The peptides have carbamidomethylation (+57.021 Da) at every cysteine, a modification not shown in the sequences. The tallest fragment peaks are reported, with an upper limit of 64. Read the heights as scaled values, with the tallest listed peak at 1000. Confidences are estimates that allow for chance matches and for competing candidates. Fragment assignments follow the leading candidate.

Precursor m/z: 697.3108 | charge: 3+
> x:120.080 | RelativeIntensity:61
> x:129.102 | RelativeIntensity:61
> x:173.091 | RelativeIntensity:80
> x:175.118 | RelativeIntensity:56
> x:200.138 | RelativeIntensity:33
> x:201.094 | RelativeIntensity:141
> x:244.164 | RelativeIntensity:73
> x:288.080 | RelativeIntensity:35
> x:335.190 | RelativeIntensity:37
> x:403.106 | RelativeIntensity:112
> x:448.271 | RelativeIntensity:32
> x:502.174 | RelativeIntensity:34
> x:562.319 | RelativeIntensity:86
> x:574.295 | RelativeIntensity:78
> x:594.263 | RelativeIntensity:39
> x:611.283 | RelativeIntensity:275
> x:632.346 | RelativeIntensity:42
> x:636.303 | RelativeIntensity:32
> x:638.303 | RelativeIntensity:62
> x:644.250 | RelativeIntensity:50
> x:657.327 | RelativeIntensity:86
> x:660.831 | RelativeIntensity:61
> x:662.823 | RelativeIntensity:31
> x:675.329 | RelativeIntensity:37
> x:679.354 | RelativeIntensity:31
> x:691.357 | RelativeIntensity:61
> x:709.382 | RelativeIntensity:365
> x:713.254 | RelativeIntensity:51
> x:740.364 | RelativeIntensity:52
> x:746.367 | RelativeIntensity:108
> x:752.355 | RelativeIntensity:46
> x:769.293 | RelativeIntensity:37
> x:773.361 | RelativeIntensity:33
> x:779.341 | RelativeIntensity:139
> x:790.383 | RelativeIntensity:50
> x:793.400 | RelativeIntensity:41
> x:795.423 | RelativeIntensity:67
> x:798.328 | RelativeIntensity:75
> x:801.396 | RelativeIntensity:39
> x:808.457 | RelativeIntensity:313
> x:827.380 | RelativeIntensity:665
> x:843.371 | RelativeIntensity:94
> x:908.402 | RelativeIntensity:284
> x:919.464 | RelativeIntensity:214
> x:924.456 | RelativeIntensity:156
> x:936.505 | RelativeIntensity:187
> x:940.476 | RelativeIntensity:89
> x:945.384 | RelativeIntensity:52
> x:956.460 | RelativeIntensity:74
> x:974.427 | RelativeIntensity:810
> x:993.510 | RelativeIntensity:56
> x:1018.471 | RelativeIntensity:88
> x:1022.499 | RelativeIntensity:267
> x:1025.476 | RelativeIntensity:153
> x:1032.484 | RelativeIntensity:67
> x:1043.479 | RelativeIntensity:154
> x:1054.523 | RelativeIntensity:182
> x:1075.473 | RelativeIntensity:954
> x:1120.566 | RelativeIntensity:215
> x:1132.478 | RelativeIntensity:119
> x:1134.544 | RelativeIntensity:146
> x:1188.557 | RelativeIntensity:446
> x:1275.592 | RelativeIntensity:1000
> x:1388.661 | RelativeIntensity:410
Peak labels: 175.118 [y1] | 611.283 [y5] | 974.427 [y8] | 1075.473 [y9] | 1188.557 [y10] | 1275.592 [y11] | 638.303 [y11 2+] | 1388.661 [y12] | 594.263 [y5-NH3] | 173.091 [a2] | 288.080 [internal DDG] | 403.106 [internal DDGD] | 120.080 [F immonium]
Candidate: AEDDGDVLSLTFESPSHDR
Estimated probability: 0.90
Next best: none
Precursor mass error: -6.2 ppm | Matched intensity: 43% | Backbone bonds with an ion: 7 of 18 | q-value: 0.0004 | Order taken from the database: A1-V7, F12-S14, P15-D18
Probably co-isolated: AKLPDSTNESLQVFNLTSK [z=3] - 200.138 [b2] | 335.190 [y3] | 448.271 [y4] | 562.319 [y5] | 709.382 [y6] | 936.505 [y8] | 956.460 [b9]

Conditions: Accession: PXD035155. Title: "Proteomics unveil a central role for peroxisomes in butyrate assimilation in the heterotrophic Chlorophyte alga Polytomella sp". Biological source: Polytomella sp. SAG 198.80. Sample conditions: strain: SAG 198.80; material: cells; medium: HAP medium with acetate (1 gC/L); time: exponential growth phase. The proteins underwent trypsin digestion. Instrument of acquisition: Q Exactive HF.